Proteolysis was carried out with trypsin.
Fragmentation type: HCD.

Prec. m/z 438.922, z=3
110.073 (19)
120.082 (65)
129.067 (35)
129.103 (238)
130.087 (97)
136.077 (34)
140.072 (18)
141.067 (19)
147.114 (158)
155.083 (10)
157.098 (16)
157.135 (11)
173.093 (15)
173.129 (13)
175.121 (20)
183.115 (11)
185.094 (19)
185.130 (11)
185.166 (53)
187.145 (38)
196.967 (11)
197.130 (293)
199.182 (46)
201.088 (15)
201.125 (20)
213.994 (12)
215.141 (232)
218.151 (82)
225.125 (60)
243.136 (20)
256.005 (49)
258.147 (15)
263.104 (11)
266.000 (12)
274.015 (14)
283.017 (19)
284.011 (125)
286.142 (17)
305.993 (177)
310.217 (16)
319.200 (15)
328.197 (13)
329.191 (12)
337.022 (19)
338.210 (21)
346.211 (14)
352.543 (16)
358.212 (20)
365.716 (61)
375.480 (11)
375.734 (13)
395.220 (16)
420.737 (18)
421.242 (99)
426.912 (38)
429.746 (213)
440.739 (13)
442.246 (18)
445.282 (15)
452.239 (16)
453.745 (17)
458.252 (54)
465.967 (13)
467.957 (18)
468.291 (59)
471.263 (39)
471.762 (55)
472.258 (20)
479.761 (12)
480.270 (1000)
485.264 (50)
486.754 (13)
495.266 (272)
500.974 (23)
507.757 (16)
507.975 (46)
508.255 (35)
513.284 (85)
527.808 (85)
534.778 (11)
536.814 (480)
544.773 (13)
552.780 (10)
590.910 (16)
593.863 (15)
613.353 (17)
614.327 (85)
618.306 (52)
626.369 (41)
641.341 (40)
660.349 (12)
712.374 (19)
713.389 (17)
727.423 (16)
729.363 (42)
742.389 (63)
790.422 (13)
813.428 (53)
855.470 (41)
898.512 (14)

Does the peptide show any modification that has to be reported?
Modifications to report: none.

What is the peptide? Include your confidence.
ELLTQREVQAK
Match confidence: 99%

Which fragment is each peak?
- 147.114: y1+
- 218.151: y2+
- 346.211: y3+
- 445.282: y4+
- 365.716: y6++
- 429.746: y7++
- 480.270: y8++
- 536.814: y9++
- 358.212: y9+++
- 243.136: b2+
- 129.103: y1-H2O+
- 130.087: y1-NH3+
- 201.125: y2-NH3+
- 420.737: y7-H2O++
- 471.263: y8-H2O++
- 471.762: y8-NH3++
- 527.808: y9-H2O++
- 225.125: b2-H2O+
- 338.210: b3-H2O+
- 215.141: a2+
- 513.284: int(QREV)